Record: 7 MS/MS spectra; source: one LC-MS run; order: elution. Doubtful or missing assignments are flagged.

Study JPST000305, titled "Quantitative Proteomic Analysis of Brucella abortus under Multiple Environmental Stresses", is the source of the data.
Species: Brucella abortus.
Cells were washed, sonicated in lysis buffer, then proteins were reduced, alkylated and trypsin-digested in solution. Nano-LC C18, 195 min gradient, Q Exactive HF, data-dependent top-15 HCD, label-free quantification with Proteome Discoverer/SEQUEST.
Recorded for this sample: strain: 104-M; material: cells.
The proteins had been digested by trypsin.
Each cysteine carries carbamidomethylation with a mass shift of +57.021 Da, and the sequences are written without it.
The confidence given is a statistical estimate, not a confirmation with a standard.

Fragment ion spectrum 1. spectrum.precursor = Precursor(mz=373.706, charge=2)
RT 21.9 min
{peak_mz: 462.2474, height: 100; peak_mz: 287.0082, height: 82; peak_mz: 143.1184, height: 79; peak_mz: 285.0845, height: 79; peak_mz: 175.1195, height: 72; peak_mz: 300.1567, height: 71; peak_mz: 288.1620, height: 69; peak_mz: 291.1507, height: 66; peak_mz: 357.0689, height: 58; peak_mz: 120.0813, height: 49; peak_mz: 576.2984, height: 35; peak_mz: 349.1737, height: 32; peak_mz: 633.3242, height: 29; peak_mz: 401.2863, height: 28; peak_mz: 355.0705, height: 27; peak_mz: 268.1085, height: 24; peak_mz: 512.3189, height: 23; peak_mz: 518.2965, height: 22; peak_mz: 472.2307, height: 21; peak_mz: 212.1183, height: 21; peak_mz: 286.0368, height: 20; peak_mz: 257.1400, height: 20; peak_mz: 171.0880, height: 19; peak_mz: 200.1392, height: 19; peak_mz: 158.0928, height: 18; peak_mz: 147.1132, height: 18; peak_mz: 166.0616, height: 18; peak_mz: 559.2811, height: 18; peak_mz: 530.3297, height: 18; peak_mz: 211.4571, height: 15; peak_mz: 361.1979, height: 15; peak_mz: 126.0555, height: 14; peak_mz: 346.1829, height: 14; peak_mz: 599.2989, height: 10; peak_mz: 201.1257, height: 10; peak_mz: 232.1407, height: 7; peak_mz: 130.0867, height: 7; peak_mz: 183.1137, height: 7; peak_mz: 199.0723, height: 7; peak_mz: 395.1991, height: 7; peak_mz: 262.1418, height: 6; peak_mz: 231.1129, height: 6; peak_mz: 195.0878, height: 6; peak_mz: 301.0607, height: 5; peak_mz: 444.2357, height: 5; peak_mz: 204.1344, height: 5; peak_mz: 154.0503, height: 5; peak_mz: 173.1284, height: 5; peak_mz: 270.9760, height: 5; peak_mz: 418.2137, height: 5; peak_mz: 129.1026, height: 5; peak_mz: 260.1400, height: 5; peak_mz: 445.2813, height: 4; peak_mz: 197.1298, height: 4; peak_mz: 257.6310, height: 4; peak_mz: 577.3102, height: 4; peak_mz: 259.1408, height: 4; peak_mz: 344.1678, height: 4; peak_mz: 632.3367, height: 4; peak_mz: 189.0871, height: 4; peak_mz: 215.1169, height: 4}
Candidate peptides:
1. GINISDK	85%
Modifications: none; Molecular formula: C31H55N9O12; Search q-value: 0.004
Fragment ions: y1-H2O (129.1026), y1-NH3 (130.0867), a2 (143.1184), y1 (147.1132), y2 (262.1418), y3 (349.1737), y4 (462.2474), y5-NH3 (559.2811), y5 (576.2984)

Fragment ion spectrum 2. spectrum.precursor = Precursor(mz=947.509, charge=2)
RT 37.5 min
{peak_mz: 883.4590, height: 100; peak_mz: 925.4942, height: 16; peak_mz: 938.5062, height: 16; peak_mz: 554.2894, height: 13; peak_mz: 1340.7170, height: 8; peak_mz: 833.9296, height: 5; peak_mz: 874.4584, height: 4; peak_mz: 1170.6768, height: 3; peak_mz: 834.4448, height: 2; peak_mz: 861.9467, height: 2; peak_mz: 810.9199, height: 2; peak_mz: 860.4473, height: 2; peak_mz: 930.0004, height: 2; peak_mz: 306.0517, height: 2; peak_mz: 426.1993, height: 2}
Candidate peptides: no confident match

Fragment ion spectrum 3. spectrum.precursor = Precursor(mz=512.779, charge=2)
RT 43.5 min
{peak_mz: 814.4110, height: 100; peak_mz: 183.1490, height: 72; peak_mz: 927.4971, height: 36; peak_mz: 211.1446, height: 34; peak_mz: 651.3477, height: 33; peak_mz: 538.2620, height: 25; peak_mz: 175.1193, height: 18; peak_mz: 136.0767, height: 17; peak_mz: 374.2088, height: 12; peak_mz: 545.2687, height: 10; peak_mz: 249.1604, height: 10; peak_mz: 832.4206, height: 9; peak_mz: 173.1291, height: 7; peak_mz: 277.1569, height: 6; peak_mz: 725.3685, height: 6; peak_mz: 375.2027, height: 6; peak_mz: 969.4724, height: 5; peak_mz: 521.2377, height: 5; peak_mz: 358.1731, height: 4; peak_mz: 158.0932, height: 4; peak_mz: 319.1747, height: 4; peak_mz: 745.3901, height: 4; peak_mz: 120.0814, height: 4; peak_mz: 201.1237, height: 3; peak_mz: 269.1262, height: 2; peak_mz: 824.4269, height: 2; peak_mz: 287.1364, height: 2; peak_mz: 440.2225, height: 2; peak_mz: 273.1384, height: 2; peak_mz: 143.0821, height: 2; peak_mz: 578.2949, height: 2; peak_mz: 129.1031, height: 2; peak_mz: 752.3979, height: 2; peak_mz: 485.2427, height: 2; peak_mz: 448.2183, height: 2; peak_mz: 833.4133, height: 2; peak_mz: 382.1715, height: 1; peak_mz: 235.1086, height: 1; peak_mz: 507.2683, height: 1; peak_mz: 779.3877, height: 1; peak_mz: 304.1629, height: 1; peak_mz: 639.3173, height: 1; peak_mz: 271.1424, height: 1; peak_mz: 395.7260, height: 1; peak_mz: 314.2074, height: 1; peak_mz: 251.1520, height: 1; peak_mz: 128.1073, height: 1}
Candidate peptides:
1. PLYIYAER	90%
Modifications: none; Molecular formula: C49H73N11O13
Fragment ions: Imm-Y (136.0767), y1-NH3 (158.0932), y1 (175.1193), a2 (183.1490), b2 (211.1446), YA internal (235.1086), LY-CO internal (249.1604), LY internal (277.1569), y2-NH3 (287.1364), y2 (304.1629), y3-NH3 (358.1731), b3 (374.2088), y3 (375.2027), YIY internal (440.2225), y4-NH3 (521.2377), y4 (538.2620), y5 (651.3477), y6 (814.4110), b7-H2O (832.4206), y7 (927.4971)

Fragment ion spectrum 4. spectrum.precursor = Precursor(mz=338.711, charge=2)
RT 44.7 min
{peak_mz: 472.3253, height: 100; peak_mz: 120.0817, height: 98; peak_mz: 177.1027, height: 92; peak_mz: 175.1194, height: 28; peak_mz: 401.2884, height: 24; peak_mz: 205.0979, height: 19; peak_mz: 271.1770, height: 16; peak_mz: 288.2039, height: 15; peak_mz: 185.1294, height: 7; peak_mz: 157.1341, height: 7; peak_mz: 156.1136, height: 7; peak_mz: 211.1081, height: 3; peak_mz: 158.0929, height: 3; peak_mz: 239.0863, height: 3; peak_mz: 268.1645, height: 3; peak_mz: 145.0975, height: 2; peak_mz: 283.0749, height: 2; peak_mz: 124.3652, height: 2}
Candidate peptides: unidentified

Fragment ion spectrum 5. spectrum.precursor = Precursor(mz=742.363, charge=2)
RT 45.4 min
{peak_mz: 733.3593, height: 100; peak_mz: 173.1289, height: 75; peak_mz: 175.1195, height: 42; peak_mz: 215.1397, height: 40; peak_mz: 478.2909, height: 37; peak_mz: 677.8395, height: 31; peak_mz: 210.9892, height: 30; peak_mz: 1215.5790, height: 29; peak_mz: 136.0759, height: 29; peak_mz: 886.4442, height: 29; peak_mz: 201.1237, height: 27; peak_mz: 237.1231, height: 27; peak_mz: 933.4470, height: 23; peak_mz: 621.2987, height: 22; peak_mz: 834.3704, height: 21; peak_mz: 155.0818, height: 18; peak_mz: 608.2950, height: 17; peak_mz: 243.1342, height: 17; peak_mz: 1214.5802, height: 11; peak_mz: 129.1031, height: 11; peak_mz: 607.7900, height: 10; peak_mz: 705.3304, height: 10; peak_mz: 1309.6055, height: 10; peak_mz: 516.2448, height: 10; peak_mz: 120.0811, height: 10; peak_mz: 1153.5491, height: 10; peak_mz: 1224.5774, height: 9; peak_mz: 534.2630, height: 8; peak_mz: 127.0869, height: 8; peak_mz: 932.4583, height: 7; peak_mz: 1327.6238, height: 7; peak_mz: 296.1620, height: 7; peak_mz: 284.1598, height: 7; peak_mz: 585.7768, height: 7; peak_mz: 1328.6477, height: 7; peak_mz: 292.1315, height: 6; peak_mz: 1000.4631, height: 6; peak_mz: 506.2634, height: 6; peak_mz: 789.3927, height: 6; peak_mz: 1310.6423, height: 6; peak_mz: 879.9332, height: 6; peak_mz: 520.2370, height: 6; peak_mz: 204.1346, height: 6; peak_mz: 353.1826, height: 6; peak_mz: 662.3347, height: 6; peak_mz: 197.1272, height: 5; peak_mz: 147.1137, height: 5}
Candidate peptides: unidentified

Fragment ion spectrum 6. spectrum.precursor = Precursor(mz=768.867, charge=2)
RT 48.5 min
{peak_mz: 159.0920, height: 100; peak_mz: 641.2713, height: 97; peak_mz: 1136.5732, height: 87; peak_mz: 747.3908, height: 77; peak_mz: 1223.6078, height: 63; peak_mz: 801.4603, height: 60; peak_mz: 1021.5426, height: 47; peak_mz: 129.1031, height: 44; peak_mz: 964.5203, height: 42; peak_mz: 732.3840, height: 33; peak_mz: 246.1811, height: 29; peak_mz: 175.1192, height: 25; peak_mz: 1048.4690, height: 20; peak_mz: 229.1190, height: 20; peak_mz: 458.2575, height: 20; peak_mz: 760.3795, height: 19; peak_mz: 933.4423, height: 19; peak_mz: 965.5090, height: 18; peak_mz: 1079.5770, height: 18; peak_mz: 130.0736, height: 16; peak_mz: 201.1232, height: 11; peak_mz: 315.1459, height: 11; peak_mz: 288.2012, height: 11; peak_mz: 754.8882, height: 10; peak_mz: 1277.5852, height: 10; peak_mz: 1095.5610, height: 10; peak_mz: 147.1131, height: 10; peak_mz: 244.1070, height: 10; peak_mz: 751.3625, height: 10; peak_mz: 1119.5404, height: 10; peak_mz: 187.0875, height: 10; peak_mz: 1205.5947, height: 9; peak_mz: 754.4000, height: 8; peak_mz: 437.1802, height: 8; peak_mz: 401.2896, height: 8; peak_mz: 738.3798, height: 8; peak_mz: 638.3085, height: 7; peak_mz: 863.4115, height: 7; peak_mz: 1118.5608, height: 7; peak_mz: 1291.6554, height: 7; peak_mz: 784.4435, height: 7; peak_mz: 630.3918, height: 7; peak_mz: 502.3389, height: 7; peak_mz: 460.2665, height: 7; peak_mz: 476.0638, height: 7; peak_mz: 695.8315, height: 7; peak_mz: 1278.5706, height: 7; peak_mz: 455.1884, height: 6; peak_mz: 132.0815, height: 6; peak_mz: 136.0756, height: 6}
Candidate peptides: unknown

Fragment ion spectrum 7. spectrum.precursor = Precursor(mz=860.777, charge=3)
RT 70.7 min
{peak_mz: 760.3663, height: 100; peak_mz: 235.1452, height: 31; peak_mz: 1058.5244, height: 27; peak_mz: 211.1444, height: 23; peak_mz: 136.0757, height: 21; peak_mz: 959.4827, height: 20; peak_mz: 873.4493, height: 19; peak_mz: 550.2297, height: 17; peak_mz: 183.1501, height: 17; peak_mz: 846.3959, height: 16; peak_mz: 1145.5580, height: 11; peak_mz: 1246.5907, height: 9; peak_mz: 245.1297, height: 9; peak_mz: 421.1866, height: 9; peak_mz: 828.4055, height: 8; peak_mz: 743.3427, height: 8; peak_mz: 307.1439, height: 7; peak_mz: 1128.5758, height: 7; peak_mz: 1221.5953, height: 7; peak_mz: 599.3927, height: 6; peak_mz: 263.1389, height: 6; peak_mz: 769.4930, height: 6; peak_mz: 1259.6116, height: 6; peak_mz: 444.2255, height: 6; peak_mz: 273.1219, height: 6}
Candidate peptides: unknown